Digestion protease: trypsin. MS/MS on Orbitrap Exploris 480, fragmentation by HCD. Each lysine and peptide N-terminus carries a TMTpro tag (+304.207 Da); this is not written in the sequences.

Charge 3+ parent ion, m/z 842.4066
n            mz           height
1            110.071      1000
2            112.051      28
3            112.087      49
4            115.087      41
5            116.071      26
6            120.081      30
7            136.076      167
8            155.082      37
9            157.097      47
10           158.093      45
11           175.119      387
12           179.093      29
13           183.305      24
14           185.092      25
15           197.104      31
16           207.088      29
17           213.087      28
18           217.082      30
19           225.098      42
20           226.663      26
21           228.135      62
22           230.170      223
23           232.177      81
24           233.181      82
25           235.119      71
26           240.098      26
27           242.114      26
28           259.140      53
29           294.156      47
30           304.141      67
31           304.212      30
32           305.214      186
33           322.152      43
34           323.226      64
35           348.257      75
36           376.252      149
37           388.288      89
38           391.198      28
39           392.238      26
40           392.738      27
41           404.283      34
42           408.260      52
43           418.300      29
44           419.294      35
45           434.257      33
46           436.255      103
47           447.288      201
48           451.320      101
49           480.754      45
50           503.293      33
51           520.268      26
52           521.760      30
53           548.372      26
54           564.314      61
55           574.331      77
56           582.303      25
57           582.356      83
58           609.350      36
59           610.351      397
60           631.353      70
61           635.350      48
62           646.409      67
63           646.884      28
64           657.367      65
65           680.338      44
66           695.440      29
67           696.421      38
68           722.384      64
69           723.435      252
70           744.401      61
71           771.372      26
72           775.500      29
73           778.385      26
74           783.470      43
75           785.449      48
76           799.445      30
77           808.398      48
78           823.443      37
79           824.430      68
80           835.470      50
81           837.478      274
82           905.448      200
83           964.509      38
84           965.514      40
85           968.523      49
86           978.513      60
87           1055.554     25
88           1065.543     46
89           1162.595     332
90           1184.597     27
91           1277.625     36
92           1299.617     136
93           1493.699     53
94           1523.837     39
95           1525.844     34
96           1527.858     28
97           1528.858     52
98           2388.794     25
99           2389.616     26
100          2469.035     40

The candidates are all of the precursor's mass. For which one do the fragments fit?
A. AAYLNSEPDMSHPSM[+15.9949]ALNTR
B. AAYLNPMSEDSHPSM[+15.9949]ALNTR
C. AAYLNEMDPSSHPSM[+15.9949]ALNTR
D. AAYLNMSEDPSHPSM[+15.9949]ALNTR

Final answer: D, AAYLNMSEDPSHPSM[+15.9949]ALNTR.

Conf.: confident, 99%
Identified fragments:
175.119 → y1
503.293 → y4
574.331 → y5
808.398 → y7
905.448 → y8
521.760 → y9++
376.252 → b1
447.288 → b2
610.351 → b3
723.435 → b4
837.478 → b5
968.523 → b6
1055.554 → b7
1184.597 → b8
1299.617 → b9
158.093 → y1-NH3
259.140 → y2-NH3
657.367 → y6-CH4SO
744.401 → y7-CH4SO
978.513 → y9-CH4SO
1065.543 → y10-CH4SO
1162.595 → y11-CH4SO
1277.625 → y12-CH4SO
1493.699 → y14-CH4SO
348.257 → a1
419.294 → a2
582.356 → a3
695.440 → a4
157.097 → internal PS-CO
185.092 → internal PS
197.104 → internal SH-CO
207.088 → internal SH-H2O
213.087 → internal DP
217.082 → internal SE
225.098 → internal SH
228.135 → internal LN
235.119 → internal HP
304.141 → internal PSH-H2O
322.152 → internal PSH
391.198 → internal YLN
110.071 → immonium H
112.087 → immonium R-NH3
136.076 → immonium Y
305.214 → whole tag